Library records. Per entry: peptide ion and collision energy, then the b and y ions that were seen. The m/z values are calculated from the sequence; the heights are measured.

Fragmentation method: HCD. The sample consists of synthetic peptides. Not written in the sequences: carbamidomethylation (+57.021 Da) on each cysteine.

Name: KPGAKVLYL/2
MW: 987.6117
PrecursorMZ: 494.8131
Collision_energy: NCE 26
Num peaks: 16
132.102 126 y1
226.155 115 b2
295.165 537 y2
347.734 41 b7 2+
354.214 143 b4
408.249 27 y3
429.266 801 b8 2+
430.766 460 y8 2+
482.309 44 b5
581.377 116 b6
635.413 23 y5
694.461 505 b7
706.450 27 y6
763.471 226 y7
857.524 190 b8
860.524 999 y8

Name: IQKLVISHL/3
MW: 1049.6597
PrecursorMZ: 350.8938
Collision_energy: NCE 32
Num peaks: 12
132.102 124 y1
242.150 176 b2
269.161 999 y2
356.193 925 y3
370.245 164 b3
405.266 27 y7 2+
460.290 145 b8 2+
469.277 487 y4
483.329 172 b4
568.345 353 y5
681.429 244 y6
809.524 25 y7

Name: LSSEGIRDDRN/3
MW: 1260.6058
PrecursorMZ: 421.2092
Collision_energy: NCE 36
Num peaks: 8
133.061 157 y1
289.162 418 y2
404.189 653 y3
423.215 358 y7 2+
474.219 190 b5
519.216 208 y4
531.252 462 y9 2+
574.768 999 y10 2+

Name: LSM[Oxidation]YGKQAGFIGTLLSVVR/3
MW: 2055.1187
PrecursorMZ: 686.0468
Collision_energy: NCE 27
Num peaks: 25
175.119 83 y1
201.123 87 b2
274.187 30 y2
348.159 72 b3
373.256 53 y3
448.221 48 b8 2+
460.288 350 y4
476.731 38 b9 2+
511.222 43 b4
550.266 279 b10 2+
573.372 526 y5
606.808 92 b11 2+
635.318 82 b12 2+
742.384 60 b14 2+
773.459 57 y15 2+
787.504 279 y7
844.525 999 y8
854.991 102 y16 2+
895.434 53 b8
928.509 110 y17 2+
952.456 134 b9
957.609 161 y9
972.025 54 y18 2+
1099.524 361 b10
1212.608 55 b11

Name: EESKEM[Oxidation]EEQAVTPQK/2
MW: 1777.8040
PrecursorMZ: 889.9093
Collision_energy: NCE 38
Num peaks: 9
147.113 99 y1
259.092 96 b2
275.171 162 y2
372.224 999 y3
440.174 52 b7 2+
473.272 383 y4
572.340 48 y5
603.262 111 b5
750.297 59 b6

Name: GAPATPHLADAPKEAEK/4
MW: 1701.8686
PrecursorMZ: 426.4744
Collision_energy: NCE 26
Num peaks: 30
129.066 409 b2
147.113 200 y1
226.119 38 b3
258.145 34 y7 3+
276.155 31 y2
302.669 15 y5 2+
347.193 119 y3
351.195 131 y6 2+
357.861 18 y10 3+
386.714 375 y7 2+
403.547 124 y11 3+
435.898 310 y12 3+
444.227 54 y8 2+
469.581 149 y13 3+
476.235 129 y4
479.746 276 y9 2+
493.260 106 y14 3+
495.256 31 b6
525.611 999 y15 3+
536.288 283 y10 2+
604.330 58 y5
604.817 323 y11 2+
653.344 623 y12 2+
701.383 169 y6
703.867 218 y13 2+
739.386 172 y14 2+
772.420 90 y7
887.447 147 y8
958.484 173 y9
1071.568 73 y10

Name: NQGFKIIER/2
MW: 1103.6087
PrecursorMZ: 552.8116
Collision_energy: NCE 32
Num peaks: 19
175.119 275 y1
243.109 389 b2
300.130 159 b3
304.162 121 y2
329.716 48 y5 2+
403.250 29 y6 2+
417.246 304 y3
431.761 197 y7 2+
447.199 44 b4
495.790 212 y8 2+
530.330 500 y4
575.294 15 b5
658.425 346 y5
688.378 43 b6
801.462 18 b7
805.493 211 y6
862.515 999 y7
930.504 26 b8
990.573 21 y8

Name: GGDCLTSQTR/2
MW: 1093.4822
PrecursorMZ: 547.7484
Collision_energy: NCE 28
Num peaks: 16
115.050 31 b2
175.119 59 y1
230.077 92 b3
276.167 116 y2
390.108 116 b4
404.225 69 y3
433.213 117 y7 2+
490.727 18 y8 2+
491.257 399 y4
503.192 115 b5
592.305 999 y5
604.240 48 b6
705.389 403 y6
865.420 86 y7
920.378 5 b9
980.447 15 y8